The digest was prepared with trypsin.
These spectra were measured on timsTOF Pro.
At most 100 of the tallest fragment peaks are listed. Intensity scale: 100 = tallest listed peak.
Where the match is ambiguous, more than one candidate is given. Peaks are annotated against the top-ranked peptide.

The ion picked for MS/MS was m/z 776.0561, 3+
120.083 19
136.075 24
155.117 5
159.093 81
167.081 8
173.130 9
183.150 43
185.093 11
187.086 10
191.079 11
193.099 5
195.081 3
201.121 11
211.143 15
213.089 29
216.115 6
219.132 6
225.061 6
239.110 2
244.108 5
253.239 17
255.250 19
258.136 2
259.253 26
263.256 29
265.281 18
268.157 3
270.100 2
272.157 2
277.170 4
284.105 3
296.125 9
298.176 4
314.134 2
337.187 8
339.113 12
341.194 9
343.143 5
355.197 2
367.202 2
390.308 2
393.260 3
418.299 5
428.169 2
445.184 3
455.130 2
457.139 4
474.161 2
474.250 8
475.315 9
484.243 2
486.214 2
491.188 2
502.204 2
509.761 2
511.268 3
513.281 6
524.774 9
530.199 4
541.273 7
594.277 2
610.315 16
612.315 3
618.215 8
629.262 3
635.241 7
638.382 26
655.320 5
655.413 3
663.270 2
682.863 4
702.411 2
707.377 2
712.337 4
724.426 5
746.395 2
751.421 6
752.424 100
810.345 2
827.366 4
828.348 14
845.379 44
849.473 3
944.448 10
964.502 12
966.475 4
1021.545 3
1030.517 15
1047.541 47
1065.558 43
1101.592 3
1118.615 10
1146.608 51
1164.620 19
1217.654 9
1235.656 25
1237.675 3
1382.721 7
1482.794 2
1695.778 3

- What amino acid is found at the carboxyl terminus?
  Aspartate, D.

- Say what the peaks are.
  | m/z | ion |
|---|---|
| 491.19 | y(4) |
| 635.24 | y(6) |
| 845.38 | y(8) |
| 944.45 | y(9) |
| 418.30 | b(1) |
| 475.32 | b(2) |
| 638.38 | b(3) |
| 752.42 | b(4) |
| 849.47 | b(5) |
| 964.50 | b(6) |
| 1065.56 | b(7) |
| 1164.62 | b(8) |
| 1235.66 | b(9) |
| 1382.72 | b(10) |
| 474.16 | y(4)-NH3 |
| 530.20 | y(5)-H2O |
| 618.22 | y(6)-NH3 |
| 827.37 | y(8)-H2O |
| 828.35 | y(8)-NH3 |
| 1047.54 | b(7)-H2O |
| 1146.61 | b(8)-H2O |
| 1217.65 | b(9)-H2O |
| 390.31 | a(1) |
| 724.43 | a(4) |
| 173.13 | internal TV-CO |
| 183.15 | internal PI-CO |
| 201.12 | internal TV |
| 211.14 | internal PI |
| 216.12 | internal GW-CO |
| 244.11 | internal GW |
| 296.13 | internal PDT-H2O |
| 298.18 | internal PIS |
| 314.13 | internal PDT |
| 355.20 | internal PISG |
| 445.18 | internal SGWN |
| 484.24 | internal PDTVA |
| 541.27 | internal PISGW |
| 655.32 | internal PISGWN |
| 120.08 | immonium F |
| 136.08 | immonium Y |
| 159.09 | immonium W |

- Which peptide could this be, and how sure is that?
  [+304.2071]-IGYNPDTVAFVPISGWNGD 99%